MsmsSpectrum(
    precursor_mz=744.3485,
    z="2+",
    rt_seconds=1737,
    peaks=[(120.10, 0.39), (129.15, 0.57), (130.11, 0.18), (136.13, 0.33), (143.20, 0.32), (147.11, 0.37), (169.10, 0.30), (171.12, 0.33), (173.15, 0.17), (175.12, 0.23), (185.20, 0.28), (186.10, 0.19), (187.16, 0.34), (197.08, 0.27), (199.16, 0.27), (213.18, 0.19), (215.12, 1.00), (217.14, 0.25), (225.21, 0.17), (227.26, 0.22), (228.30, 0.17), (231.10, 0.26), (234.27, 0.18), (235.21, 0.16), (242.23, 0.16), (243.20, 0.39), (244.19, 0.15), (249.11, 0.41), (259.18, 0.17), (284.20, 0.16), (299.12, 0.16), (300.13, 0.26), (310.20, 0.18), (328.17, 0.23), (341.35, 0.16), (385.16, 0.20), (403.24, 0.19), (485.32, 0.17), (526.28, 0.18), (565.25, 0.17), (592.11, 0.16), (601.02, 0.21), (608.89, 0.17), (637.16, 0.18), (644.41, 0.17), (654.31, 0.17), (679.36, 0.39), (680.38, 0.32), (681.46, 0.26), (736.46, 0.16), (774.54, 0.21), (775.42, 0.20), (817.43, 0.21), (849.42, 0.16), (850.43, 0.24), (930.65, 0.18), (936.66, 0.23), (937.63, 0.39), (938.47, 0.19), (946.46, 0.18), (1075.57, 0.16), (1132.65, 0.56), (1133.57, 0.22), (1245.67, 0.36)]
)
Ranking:
* EILGEEYQSYEK (99%)
PTMs: none | Formula: C66H98N14O25 | Calculated monoisotopic mass: 1486.6828 Da | Mass error: -0.2 ppm | Share of listed intensity explained: 33% | Order not fixed by the main ion series: E1-I2, S9-E11
Peak assignments:
y1-H2O 129.15
Imm-Y 136.13
y1 147.11
a2 215.12
b2-H2O 225.21
b2 243.20
y2-NH3 259.18
a3 328.17
y4 526.28
y5 654.31
y6 817.43
y7 946.46
y8 1075.57
y9 1132.65
y9 iso1 1133.57
y10 1245.67

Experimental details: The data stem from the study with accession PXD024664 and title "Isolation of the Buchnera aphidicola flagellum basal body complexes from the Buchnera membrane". The biological source of the sample is Buchnera aphidicola str. APS (Acyrthosiphon pisum). Sample conditions: strain: APS (symbiont of Acyrthosiphon pisum); material: Buchnera cells isolated from pea aphids; host: Acyrthosiphon pisum line LSR1, 4th instar. Digestion enzyme: trypsin. Instrument | Orbitrap Fusion. The fragment scans are low resolution (about ±0.5 m/z).